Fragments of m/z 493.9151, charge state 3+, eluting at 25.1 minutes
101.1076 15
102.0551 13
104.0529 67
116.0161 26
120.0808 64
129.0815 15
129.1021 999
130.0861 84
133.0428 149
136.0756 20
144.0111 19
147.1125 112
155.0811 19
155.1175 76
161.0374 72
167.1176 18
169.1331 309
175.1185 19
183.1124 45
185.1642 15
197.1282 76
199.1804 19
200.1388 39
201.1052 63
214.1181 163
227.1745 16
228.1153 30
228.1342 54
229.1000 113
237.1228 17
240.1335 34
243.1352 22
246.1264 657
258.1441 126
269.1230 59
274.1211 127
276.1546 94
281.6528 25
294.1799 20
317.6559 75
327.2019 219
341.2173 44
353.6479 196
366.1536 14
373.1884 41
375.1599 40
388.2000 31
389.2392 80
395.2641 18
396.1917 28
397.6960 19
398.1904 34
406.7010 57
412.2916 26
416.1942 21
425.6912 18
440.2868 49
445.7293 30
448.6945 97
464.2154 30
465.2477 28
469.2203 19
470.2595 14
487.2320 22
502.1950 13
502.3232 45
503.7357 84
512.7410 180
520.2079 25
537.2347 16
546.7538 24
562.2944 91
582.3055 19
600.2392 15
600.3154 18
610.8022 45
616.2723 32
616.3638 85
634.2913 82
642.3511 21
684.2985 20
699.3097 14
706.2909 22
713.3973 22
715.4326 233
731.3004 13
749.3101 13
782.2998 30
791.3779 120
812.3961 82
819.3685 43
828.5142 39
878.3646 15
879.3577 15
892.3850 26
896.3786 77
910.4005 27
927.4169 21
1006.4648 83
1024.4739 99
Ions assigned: 147.1125 y1 +K, 294.1799 y2 +F, 465.2477 y4 +GN, 562.2944 y5 +P, 281.6528 y5²⁺, 927.4169 y8 +D(ca)LV, 464.2154 y8²⁺, 1024.4739 y9 +P, 512.7410 y9²⁺, 610.8022 y11²⁺ +PV, 706.2909 b6, 353.6479 b6²⁺, 819.3685 b7 +L, 129.1021 y1-H2O, 130.0861 y1-NH3, 910.4005 y8-NH3, 1006.4648 y9-H2O, 503.7357 y9-H2O²⁺, 791.3779 a7, 101.1076 immonium K, 104.0529 immonium M, 120.0808 immonium F
Top hit: MKPVPDLVPGNFK, carrying a calcium ion in place of two protons (+37.947 Da) at an undetermined site, 0.90
Protein: Fibrinogen alpha chain (FGA, P02671); Protein positions: 226-238; Observed mass: 1478.723 Da

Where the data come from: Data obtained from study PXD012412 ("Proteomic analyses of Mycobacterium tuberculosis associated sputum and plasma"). Species in the dataset: Mycobacterium tuberculosis and Homo sapiens. Conditions of this sample: material: blood plasma; extract: FASP tryptic digest. Enzyme used for proteolysis: trypsin. Data were collected with HCD fragmentation on Q Exactive.